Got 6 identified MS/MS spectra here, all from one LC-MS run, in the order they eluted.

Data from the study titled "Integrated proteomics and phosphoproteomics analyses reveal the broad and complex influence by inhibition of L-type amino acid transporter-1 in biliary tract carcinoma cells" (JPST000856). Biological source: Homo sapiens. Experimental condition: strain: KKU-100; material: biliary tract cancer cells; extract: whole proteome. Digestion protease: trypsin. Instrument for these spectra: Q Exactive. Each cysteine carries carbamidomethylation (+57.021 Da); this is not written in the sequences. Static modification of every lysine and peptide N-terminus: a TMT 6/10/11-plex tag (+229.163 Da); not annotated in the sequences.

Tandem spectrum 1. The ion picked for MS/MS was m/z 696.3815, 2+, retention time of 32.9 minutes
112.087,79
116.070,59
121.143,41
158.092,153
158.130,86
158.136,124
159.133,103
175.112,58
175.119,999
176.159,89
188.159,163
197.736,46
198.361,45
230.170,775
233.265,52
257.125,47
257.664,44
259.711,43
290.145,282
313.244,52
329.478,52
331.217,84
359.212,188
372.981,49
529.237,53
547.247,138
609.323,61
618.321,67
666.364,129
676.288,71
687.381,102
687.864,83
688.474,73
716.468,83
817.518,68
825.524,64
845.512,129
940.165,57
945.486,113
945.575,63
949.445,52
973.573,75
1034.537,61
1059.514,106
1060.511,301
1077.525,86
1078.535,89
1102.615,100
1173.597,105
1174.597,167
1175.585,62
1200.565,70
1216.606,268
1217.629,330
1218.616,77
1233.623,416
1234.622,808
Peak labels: 175.119: y1, 230.170: whole tag, 1217.629: b6, 290.145: y2, 359.212: b1, 158.092: y1-NH3, 547.247: y4, 845.512: b3, 1102.615: b5, 331.217: a1, 687.864: parent-NH3²⁺, 716.468: b2, 112.087: imm R-NH3, 973.573: b4, 688.474: a2, 676.288: y5, 817.518: a3, 945.575: a4, 609.323: b6²⁺, 529.237: y4-H2O
Putative IDs:
1. EKEQEDR, 0.99
Mass error: +1.9 ppm | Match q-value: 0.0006 | Precursor neutral mass: 1390.748 Da

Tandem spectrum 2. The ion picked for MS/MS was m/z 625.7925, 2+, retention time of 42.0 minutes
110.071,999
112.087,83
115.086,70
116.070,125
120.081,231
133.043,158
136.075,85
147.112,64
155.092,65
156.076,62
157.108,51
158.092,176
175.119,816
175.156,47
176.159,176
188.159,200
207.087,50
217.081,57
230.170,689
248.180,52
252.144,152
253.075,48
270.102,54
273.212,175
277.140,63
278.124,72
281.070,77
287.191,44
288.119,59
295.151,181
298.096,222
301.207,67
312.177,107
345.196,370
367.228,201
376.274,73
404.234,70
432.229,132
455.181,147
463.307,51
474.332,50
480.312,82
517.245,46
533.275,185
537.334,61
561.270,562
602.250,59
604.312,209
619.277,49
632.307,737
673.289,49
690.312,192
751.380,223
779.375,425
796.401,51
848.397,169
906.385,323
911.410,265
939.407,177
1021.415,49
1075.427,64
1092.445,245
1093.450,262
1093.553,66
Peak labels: 110.071: imm H, 175.119: y1, 632.307: b4, 230.170: whole tag, 561.270: b3, 779.375: b5, 345.196: b1, 906.385: y7, 911.410: a6, 120.081: imm F, 751.380: a5, 298.096: internal CH, 604.312: a4, 690.312: y5, 533.275: a3, 295.151: y2-NH3, 939.407: b6, 158.092: y1-NH3, 133.043: imm C(cam), 455.181: y3-NH3, 432.229: b2, 312.177: y2, 112.087: imm R-NH3, 404.234: a2, 288.119: internal SEA, 602.250: y4-NH3, 217.081: internal SE, 270.102: internal CH-CO, 157.108: y1-H2O, 619.277: y4, 673.289: y5-NH3
Putative IDs:
1. DSEAFCHR, 0.99
Mass error: -0.6 ppm | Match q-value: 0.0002 | Precursor neutral mass: 1249.570 Da

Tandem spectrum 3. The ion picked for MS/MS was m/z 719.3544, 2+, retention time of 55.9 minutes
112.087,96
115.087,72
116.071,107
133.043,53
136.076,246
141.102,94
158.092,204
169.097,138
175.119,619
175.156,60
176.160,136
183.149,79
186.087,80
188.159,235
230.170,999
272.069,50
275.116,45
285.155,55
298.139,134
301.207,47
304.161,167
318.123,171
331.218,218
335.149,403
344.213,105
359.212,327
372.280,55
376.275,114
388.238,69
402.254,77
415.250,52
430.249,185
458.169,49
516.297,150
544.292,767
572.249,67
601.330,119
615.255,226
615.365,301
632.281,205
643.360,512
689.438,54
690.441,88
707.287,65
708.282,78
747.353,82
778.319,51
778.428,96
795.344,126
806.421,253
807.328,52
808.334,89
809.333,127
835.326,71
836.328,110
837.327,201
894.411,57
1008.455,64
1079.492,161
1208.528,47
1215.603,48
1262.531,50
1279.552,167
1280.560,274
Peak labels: 230.170: whole tag, 544.292: b3, 175.119: y1, 643.360: b4, 335.149: y2, 359.212: b1, 615.365: a4, 806.421: b5, 136.076: imm Y, 615.255: y5-NH3, 331.218: a1, 632.281: y5, 158.092: y1-NH3, 430.249: b2, 318.123: y2-NH3, 1079.492: y9, 516.297: a3, 169.097: internal PA, 298.139: internal PAE, 795.344: y6, 778.428: a5, 112.087: imm R-NH3, 141.102: internal PA-CO, 186.087: internal AN, 402.254: a2, 1008.455: y8, 894.411: y7, 285.155: internal ANV, 133.043: imm C(cam), 778.319: y6-NH3, 458.169: internal PAEC
Putative IDs:
1. EANVYPAECR, 0.99
Mass error: +1.5 ppm | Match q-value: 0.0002 | Precursor neutral mass: 1436.694 Da

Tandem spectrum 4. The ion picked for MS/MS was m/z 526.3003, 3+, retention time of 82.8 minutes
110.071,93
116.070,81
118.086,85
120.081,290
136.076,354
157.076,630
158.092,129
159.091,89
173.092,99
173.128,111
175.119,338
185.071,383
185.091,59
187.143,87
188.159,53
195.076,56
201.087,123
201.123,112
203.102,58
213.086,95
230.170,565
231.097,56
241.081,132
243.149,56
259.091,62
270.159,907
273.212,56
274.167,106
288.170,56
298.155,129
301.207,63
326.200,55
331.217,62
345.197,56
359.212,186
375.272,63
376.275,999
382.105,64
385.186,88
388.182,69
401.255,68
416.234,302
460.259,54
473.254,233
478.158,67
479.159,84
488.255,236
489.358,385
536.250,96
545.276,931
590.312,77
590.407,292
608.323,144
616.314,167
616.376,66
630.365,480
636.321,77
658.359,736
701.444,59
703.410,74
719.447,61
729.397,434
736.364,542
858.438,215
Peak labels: 376.275: y1, 545.276: b3, 658.359: b4, 230.170: whole tag, 630.365: a4, 729.397: b5, 489.358: y2, 416.234: y5-NH3²⁺, 590.407: y3, 488.255: b2, 858.438: b6, 359.212: b1, 331.217: a1, 719.447: y4, 701.444: y4-H2O, 460.259: a2
Putative IDs:
1. EEGLAEETLK, 0.99
Mass error: +1.9 ppm | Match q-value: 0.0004 | Precursor neutral mass: 1575.879 Da

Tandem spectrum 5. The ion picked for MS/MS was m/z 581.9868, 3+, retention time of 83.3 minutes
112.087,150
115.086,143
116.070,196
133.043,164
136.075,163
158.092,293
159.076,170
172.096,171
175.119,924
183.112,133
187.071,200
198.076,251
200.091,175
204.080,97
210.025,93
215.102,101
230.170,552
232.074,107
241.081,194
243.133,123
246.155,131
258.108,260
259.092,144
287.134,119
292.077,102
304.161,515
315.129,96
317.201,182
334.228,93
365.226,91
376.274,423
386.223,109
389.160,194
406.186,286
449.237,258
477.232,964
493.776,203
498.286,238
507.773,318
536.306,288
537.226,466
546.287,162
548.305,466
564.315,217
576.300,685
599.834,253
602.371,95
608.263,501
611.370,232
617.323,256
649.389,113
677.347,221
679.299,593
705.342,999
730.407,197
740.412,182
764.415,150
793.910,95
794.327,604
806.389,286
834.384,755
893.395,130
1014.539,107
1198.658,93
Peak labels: 175.119: y1, 230.170: whole tag, 304.161: y2, 507.773: b6²⁺, 158.092: y1-NH3, 617.323: y5, 599.834: b8²⁺, 498.286: b2-NH3, 611.370: b3-NH3, 564.315: b7²⁺, 730.407: y6, 740.412: b4-NH3, 546.287: y4, 112.087: imm R-NH3, 287.134: y2-NH3, 1014.539: b6, 1198.658: b8
Putative IDs:
1. ERLEQELALEER, 0.90
Mass error: +1.1 ppm | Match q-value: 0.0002 | Precursor neutral mass: 1742.939 Da

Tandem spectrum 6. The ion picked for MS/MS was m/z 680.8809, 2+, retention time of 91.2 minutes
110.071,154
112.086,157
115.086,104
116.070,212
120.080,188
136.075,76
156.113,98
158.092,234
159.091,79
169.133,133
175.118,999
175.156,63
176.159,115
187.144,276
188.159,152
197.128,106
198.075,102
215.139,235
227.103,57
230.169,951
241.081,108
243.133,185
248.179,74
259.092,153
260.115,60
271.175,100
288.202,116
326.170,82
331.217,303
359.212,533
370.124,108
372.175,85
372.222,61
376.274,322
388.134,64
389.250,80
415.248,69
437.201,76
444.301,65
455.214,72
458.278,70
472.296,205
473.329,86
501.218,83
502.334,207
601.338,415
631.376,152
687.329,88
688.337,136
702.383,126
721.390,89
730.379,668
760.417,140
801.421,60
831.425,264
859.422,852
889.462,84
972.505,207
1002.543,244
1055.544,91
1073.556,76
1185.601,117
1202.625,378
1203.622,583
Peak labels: 175.118: y1, 230.169: whole tag, 859.422: b5, 730.379: b4, 359.212: b1, 601.338: b3, 331.217: a1, 187.144: internal IT-CO, 831.425: a5, 1002.543: y8, 215.139: internal IT, 158.092: y1-NH3, 502.334: y4, 972.505: b6, 472.296: b2, 243.133: internal LE, 112.086: imm R-NH3, 259.092: internal EE, 631.376: y5, 760.417: y6, 702.383: a4, 288.202: y2, 241.081: internal EE-H2O, 370.124: internal EEE-H2O, 197.128: internal IT-H2O, 271.175: y2-NH3, 1055.544: b7-H2O, 372.175: internal LEE, 889.462: y7, 501.218: internal LEEE, 389.250: y3, 1073.556: b7, 444.301: a2, 388.134: internal EEE, 372.222: y3-NH3
Putative IDs:
1. ELEEEITLR, 0.99
Mass error: +1.8 ppm | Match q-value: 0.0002 | Precursor neutral mass: 1359.747 Da